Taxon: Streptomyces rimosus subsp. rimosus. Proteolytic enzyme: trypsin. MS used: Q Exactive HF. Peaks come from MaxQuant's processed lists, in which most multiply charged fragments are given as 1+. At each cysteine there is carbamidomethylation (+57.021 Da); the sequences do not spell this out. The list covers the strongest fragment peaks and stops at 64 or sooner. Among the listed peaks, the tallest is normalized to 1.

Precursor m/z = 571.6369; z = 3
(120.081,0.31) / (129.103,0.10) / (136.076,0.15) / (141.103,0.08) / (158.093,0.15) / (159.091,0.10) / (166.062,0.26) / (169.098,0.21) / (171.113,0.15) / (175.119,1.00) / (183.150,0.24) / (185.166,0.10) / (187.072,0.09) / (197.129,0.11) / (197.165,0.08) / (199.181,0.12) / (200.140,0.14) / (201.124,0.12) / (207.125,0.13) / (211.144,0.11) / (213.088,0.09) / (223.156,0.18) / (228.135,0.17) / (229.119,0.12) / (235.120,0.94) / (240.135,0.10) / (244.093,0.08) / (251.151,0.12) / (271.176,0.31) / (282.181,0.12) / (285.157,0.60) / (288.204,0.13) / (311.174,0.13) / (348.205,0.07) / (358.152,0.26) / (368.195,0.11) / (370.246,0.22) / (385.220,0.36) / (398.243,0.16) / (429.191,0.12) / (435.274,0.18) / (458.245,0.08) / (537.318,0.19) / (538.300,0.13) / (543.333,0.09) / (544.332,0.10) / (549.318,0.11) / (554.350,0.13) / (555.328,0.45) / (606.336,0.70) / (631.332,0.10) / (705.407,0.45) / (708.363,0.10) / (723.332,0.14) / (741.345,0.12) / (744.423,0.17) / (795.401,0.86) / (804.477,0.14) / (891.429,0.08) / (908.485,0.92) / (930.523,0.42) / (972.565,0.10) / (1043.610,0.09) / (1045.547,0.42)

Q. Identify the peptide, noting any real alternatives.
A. {"LGPDADATPAVVGFNLR": 0.99}

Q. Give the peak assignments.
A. imm. F = 120.081, y1-NH3 = 158.093, b2 = 171.113, y1 = 175.119, y2-NH3 = 271.176, y2 = 288.204, y3-NH3 = 385.220, y10^2 = 537.318, y4 = 549.318, y5 = 606.336, y6 = 705.407, b8-H2O = 723.332, b8 = 741.345, y7 = 804.477, b10-H2O = 891.429, y9 = 972.565

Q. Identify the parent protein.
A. Kinase inhibitor (SRIMR7_32150, A0ABY3ZAL4), residues 144 to 160.

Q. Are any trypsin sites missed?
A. None present.

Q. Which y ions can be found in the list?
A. y1, y2, y4, y5, y6, y7, y9 and y10.

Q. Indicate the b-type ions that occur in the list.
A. b2 and b8.